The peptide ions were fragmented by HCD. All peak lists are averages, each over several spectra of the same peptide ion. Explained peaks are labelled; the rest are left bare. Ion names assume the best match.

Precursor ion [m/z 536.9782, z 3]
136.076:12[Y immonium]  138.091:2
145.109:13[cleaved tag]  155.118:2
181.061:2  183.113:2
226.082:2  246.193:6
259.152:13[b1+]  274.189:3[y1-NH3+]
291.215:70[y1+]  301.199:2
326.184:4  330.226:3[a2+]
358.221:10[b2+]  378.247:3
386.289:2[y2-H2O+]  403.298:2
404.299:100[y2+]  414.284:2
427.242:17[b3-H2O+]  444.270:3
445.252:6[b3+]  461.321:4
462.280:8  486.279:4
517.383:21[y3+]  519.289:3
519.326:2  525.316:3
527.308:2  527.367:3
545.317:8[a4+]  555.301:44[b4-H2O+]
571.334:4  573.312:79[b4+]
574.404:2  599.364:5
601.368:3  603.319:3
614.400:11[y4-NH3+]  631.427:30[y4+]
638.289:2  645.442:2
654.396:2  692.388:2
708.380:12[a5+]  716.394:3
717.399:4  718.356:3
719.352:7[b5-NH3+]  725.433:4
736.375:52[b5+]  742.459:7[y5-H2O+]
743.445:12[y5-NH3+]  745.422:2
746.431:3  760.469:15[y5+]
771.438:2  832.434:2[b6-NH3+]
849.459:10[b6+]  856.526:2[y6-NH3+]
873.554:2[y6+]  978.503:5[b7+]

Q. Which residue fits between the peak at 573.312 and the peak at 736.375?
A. The peaks are 163.063 apart, matching tyrosine (Y) with residue mass 163.063.

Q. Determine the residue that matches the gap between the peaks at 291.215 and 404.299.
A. Gap of 113.084 observed, consistent with residue mass 113.084 for leucine or isoleucine (L/I).

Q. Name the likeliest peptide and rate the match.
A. [iTRAQ4plex]-NVSQYLENLLK[iTRAQ4plex], 99%

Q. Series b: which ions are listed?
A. b1, b2, b3, b4, b5, b6 and b7.